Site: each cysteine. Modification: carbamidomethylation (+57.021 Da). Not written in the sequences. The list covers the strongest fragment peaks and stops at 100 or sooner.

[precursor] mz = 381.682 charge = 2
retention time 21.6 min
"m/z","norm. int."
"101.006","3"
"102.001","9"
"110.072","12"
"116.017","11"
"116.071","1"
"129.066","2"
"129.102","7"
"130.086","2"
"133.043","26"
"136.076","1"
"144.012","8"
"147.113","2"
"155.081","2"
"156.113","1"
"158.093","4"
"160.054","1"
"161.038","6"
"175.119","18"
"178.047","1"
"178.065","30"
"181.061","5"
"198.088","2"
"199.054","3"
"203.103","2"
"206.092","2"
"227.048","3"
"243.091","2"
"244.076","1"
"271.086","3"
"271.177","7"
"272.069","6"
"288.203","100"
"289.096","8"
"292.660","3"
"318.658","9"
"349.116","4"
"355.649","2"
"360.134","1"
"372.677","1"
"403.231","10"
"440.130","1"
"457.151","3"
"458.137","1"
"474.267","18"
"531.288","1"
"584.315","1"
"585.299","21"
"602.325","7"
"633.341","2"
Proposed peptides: {"GACGELR": "90%"}
Molecular formula: C29H51N11O11S | Monoisotopic mass: 761.3490 Da | Share of listed intensity explained: 50% | Taxon: Homo sapiens | Stretches of unproven order: G1-A2, G4-E5
Fragment annotation: [(175.119, "y1"), (288.203, "y2"), (474.267, "y4"), (129.066, "b2"), (289.096, "b3"), (158.093, "y1-NH3"), (271.177, "y2-NH3"), (271.086, "b3-H2O"), (457.151, "b5-H2O"), (372.677, "p-H2O++"), (133.043, "imm(C(cam))")]

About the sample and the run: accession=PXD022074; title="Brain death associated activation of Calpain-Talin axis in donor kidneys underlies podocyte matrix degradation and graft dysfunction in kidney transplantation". The specimen is from Homo sapiens. Sample conditions: run type: fraction series; material: kidney cortex biopsy, pooled; fraction: gel slice 18. The protease here was trypsin. Data were collected on Q Exactive HF.